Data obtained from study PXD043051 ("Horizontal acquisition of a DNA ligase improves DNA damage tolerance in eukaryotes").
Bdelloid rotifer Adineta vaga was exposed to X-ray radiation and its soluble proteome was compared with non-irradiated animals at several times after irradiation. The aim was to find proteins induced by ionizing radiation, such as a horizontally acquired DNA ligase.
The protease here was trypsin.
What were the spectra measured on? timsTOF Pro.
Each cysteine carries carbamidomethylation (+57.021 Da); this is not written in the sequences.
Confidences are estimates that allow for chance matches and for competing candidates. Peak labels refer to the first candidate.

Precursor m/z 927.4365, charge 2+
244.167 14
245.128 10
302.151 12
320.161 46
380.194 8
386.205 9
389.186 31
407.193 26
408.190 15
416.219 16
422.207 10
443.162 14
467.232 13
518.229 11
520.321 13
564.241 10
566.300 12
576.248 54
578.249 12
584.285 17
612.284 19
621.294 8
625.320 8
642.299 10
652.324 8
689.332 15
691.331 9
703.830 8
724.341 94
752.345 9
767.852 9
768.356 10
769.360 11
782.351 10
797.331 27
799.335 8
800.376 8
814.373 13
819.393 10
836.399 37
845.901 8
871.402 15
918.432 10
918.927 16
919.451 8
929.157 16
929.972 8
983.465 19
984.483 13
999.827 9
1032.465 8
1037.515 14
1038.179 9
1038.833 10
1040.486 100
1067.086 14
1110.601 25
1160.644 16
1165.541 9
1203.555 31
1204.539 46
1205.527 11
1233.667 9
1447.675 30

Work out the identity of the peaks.
y2 at 244.167; y4 at 416.219; y5 at 576.248; y6 at 689.332; y7 at 836.399; y8 at 983.465; y9 at 1040.486; y10 at 1203.555; y12 at 1447.675; y12++ at 724.341; y13++ at 767.852; b3 at 320.161; b4 at 407.193; b7 at 814.373; b8 at 871.402; b10 at 1165.541; b3-H2O at 302.151; b4-H2O at 389.186; precursor-H2O++ at 918.432; precursor-NH3++ at 918.927; int. PF at 245.128; int. PFY at 408.190; int. PFYGF at 612.284; y13++ iso1 at 768.356

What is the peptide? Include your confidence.
FATSPFYGFFLCGDPK, probability 0.99

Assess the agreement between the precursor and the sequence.
The theoretical m/z is 927.4320, which gives an error of +4.9 ppm.

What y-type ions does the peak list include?
y2, y4, y5, y6, y7, y8, y9, y10, y12 and y13.

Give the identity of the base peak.
At m/z 1040.486 the ion is y9, which denotes the last 9 residues (GFFLCGDPK), charge 1+.